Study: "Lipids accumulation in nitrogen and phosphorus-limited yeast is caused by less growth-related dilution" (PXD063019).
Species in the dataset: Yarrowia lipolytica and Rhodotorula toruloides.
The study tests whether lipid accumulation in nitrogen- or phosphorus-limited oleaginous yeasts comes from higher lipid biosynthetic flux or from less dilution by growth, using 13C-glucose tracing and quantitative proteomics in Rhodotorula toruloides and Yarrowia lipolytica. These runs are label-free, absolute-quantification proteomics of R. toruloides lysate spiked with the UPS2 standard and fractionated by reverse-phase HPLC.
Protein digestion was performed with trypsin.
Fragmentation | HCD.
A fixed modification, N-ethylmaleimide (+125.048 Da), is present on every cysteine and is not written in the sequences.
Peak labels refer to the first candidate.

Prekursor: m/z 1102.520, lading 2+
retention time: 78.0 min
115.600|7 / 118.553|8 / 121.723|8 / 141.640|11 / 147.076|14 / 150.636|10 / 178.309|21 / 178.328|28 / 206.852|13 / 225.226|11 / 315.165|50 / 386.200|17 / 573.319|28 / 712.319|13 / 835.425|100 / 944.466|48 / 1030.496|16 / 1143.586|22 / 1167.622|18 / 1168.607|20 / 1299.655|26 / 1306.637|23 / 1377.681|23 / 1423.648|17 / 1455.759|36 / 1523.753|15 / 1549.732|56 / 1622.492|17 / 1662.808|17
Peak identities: 573.32 is y(5), 1030.50 is y(9), 1143.59 is y(10), 1306.64 is y(11), 1377.68 is y(12), 1549.73 is y(14), 1662.81 is y(15), 944.47 is y(18)^2, 712.32 is b(8)
Proposed sequence: SDNPGALGDAYLDDLNPESLK, high, 90%
Calculated mass: 2203.0281 Da
Explained intensity: 36%
Cleavages seen: 9 of 20
Observed mass: 2203.025 Da
Order not shown by the fragments: S1-N3, P4-A6, D13-N16, P17-K21